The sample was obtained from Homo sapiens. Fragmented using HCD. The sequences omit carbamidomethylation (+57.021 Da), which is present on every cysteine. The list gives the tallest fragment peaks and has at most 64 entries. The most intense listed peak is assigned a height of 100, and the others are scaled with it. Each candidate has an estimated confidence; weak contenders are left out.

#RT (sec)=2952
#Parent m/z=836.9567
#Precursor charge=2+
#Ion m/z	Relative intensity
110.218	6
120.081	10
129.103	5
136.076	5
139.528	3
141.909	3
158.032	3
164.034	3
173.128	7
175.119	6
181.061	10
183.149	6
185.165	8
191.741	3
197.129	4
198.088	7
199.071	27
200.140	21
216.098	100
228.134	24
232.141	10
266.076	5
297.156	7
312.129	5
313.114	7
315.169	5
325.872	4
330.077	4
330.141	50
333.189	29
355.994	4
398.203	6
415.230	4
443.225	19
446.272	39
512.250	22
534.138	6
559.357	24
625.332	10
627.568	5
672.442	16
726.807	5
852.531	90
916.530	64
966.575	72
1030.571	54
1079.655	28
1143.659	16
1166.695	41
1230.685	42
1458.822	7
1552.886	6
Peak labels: 175.12: y(1), 198.09: b(2)-H2O, 199.07: b(2)-NH3, 200.14: int(NL-CO), 216.10: b(2), 228.13: int(NL), 232.14: y(2), 297.16: int(NLS-H2O), 312.13: b(3)-H2O, 313.11: b(3)-NH3, 315.17: int(NLS), 330.14: b(3), 333.19: y(3), 415.23: a(4), 443.23: b(4), 446.27: y(4), 512.25: b(5)-H2O, 559.36: y(5), 625.33: b(6)-H2O, 672.44: y(6), 852.53: y(8)-CH4SO, 916.53: y(8), 966.58: y(9)-CH4SO, 1030.57: y(9), 1079.66: y(10)-CH4SO, 1143.66: y(10), 1166.70: y(11)-CH4SO, 1230.69: y(11)
Proposed peptide: SQNLSINPM(+15.99)LLLTGR (confident, 99%)
Mods: oxidation on M9
Calculated mass: 1671.8978 Da
Error: +0.6 ppm
Intensity explained: 87%
Backbone bonds with an ion: 12 of 14
Residues whose order the peaks leave open: S1-Q2, P8-M9